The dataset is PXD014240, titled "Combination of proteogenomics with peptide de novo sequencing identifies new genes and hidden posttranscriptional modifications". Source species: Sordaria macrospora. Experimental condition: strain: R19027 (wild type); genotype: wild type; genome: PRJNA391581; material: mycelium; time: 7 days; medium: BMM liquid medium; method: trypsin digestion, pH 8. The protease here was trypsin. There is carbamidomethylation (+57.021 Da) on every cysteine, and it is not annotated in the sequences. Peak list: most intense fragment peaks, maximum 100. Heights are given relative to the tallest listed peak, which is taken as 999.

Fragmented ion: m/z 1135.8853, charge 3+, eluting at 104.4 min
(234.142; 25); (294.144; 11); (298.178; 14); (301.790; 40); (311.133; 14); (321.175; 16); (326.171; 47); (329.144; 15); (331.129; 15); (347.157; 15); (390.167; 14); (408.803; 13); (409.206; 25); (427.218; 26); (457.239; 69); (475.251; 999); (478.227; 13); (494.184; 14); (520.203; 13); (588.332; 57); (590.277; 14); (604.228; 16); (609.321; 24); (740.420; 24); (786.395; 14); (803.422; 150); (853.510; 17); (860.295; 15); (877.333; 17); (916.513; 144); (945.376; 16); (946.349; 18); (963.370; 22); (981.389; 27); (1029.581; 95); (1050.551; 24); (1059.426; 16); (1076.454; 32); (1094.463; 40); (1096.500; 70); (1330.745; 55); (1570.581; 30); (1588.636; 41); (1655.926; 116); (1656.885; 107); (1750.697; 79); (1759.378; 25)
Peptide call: NGSNFTSDASISENYYPEVTSLLLNTIPGSSK
ID confidence: 90%
Molecular formula: C148H229N37O55
Mass error: +2.4 ppm
Intensity explained: 78%
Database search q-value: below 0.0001
Protein's organism: Sordaria macrospora
Measured neutral mass: 3404.634 Da
Order not fixed by the main ion series: N1-F5, T6-S10, S12-Y16, P17-V19, T20-L22, N25-T26, P28-G29, S31-K32
Peaks accounted for: y(2) at 234.142 | y(3) at 321.175 | int. PEV at 326.171 | int. PGSS at 329.144 | int. YPE at 390.167 | int. PEVT at 427.218 | y(5)-H2O at 457.239 | y(5) at 475.251 | int. SENY at 494.184 | b(5) at 520.203 | y(6) at 588.332 | b(6)-NH3 at 604.228 | y(8)-NH3 at 786.395 | y(8) at 803.422 | b(9)-NH3 at 877.333 | y(9) at 916.513 | b(10)-H2O at 963.370 | b(10) at 981.389 | y(10) at 1029.581 | b(11)-H2O at 1076.454 | b(11) at 1094.463 | y(13) at 1330.745 | y(16) at 1655.926 | b(16) at 1750.697